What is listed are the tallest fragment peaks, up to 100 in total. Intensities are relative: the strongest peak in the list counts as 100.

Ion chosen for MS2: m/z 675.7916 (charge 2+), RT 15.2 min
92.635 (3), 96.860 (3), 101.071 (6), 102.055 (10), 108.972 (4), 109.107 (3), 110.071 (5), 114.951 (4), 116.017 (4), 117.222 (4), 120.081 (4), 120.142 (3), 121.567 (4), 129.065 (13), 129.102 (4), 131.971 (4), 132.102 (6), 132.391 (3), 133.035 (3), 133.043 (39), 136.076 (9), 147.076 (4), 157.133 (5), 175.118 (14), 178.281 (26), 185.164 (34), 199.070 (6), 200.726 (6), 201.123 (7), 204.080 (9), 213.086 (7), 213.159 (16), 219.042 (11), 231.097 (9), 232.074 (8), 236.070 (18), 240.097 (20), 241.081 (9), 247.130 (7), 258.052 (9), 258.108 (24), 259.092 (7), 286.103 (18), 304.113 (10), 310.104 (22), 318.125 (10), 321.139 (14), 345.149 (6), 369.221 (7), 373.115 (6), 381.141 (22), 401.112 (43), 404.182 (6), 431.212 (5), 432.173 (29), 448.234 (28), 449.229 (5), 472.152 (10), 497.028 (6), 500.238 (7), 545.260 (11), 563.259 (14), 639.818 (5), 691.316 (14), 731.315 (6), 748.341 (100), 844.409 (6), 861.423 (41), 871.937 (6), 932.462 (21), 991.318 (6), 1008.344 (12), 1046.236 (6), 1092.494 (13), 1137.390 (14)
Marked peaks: 175.12 -> y1, 448.23 -> y3, 563.26 -> y4, 691.32 -> y5, 748.34 -> y6, 861.42 -> y7, 431.21 -> y7 2+, 932.46 -> y8, 1092.49 -> y9, 259.09 -> b2, 318.13 -> y2-NH3, 731.32 -> y6-NH3, 844.41 -> y7-NH3, 241.08 -> b2-H2O, 401.11 -> b3-H2O, 472.15 -> b4-H2O, 102.06 -> a1, 231.10 -> a2, 204.08 -> internal C[Carbamidomethyl]A-CO, 232.07 -> internal C[Carbamidomethyl]A, 101.07 -> Q immonium, 133.04 -> C(cam) immonium
Candidate peptides:
1. EEC[Carbamidomethyl]ALGQDLC[Carbamidomethyl]R | almost certain
Modified residues: carbamidomethylation on C3 and carbamidomethylation on C10; Molecular formula: C52H87N17O21S2; Monoisotopic mass: 1349.5704 Da; Share of listed intensity explained: 46%; Backbone bonds with an ion: 8 of 10; Source protein: Urokinase plasminogen activator surface receptor (PLAUR, Q03405); Residues: 37-47; Species: Homo sapiens; Termini: one end was not made by the enzyme; Residues the ladder does not order: L9-C10

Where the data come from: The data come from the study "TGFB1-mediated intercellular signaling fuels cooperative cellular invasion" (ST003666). This one is from Homo sapiens. Experimental condition: material: conditioned medium; strain: leader subpopulation. Proteins were subjected to digestion with trypsin. Recorded with HCD fragmentation (instrument: Thermo Orbitrap Fusion Lumos Tribrid).